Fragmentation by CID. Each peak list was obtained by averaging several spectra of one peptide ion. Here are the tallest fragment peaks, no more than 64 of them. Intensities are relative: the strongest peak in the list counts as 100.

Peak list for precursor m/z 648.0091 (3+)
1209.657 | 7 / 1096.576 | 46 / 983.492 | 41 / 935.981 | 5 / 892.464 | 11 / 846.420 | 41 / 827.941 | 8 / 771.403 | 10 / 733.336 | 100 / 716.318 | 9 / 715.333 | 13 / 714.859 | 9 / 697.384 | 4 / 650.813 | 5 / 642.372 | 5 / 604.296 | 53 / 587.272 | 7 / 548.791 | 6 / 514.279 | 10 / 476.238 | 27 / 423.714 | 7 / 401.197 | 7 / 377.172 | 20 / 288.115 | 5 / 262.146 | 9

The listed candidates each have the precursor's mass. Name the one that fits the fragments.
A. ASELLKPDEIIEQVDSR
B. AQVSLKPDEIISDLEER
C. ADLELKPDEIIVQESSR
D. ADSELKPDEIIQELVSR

Answer: A
The number of matched b and y ions is 21 for A, 1 for B, 2 for C and 2 for D.

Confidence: firm, 99%
Peak assignments: y2 262.146; b3 288.115; y3 377.172; b4 401.197; y7++ 423.714; y4 476.238; b5 514.279; b10++ 548.791; y5-NH3 587.272; y5 604.296; b6 642.372; y11++ 650.813; y12++ 714.859; y6-H2O 715.333; y6-NH3 716.318; y6 733.336; y13++ 771.403; y14++ 827.941; y7 846.420; y15++ 892.464; y16++ 935.981; b9 983.492; b10 1096.576; b11 1209.657